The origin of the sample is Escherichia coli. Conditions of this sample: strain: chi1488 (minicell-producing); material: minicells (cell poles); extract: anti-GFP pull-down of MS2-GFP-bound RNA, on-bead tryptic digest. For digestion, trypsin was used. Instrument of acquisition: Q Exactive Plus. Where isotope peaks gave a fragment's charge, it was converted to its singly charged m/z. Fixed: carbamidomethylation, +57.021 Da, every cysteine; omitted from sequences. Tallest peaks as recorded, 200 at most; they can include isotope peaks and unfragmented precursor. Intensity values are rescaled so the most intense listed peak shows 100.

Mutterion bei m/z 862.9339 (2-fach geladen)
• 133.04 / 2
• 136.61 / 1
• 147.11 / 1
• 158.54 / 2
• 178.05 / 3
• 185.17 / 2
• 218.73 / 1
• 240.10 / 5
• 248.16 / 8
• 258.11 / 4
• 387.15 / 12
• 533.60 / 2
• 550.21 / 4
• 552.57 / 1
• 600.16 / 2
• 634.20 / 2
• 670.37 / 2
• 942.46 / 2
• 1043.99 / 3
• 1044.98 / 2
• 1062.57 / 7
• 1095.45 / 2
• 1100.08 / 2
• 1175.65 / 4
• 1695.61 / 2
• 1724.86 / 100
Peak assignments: 147.11 (y1), 248.16 (y2), 1062.57 (y9), 1175.65 (y10), 258.11 (b2), 387.15 (b3), 550.21 (b4), 240.10 (b2-H2O), 1724.86 (prec)
Ranking:
- [Acetyl]-SQEYIEDKEVTLTK (highly likely, 90%)
Modified residues: acetylation on the N-terminus; Molecular formula: C75H121N17O29; Precursor error: +0.9 ppm; Matched intensity: 82%; Backbone bonds with an ion: 6 of 13; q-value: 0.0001; From protein: DNA translocase FtsK (ftsK, P46889); Position in protein: 2-15; Organism: Escherichia coli; Measured neutral mass: 1723.853 Da